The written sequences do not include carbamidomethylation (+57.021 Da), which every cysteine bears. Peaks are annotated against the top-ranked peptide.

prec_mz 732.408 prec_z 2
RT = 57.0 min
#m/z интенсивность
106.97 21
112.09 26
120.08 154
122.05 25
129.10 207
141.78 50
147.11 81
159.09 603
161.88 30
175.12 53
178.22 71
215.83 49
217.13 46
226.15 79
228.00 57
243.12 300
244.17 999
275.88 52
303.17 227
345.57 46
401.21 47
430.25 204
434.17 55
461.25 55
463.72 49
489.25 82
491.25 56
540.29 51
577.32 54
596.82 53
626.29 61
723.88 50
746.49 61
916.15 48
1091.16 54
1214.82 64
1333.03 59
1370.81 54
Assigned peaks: y1 147.11, y2 244.17, y3 430.25, y4 577.32, y1-H2O 129.10, y2-H2O 226.15, immonium R-NH3 112.09, immonium F 120.08, immonium W 159.09
Possible identities:
* FHHPVRLFWPK [90%]
Modified residues: none
Chemical formula: C74H102N20O12
Intensity explained: 56%
Bonds covered: 4 of 10

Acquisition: Sample conditions: run type: standard. These are HCD spectra. Source: synthetic peptides.